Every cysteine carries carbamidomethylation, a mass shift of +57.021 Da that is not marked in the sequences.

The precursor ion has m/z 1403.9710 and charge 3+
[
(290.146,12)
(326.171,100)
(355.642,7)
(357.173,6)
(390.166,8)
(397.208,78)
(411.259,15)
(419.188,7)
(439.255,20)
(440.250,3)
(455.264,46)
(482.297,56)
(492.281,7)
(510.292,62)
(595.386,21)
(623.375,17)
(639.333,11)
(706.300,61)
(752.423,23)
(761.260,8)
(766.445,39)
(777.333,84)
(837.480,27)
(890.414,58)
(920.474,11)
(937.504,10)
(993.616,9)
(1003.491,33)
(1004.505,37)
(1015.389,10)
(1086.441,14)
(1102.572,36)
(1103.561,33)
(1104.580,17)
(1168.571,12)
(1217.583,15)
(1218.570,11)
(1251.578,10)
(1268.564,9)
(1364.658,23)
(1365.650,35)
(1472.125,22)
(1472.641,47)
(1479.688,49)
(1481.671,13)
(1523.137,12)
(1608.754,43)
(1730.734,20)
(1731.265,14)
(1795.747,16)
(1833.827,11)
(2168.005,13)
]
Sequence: LPDLALENADDTPYADDDVTEEAEKDFDVLLAGTEEDR 0.90
Modified residues: none | Monoisotopic mass: 4208.8921 Da | Precursor error: -0.2 ppm | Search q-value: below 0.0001 | Source protein: RNA helicase (SMACR_04353, A0A8S9A488) | Location: 345-382 | Protein's organism: Sordaria macrospora | Precursor neutral mass: 4208.891 Da | Order not shown by the fragments: L1-D3, N8-A9, D10-P13, Y14-K25, G33-E35, D37-R38
Peak annotations:
290.146 → y2
326.171 → b3
357.173 → int LEN
397.208 → int PDLA
411.259 → a4
419.188 → y3
439.255 → b4
482.297 → a5
492.281 → b5-18
510.292 → b5
623.375 → b6
639.333 → int PDLALE
706.300 → y6
752.423 → b7
777.333 → y7
890.414 → y8
920.474 → b9-17
937.504 → b9
1003.491 → y9
1102.572 → y10
1217.583 → y11
1251.578 → b12-17
1364.658 → y12
1365.650 → b13
1479.688 → y13

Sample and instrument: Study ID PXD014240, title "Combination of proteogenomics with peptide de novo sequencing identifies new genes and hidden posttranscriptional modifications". The sample material stems from Sordaria macrospora. Digestion enzyme: trypsin.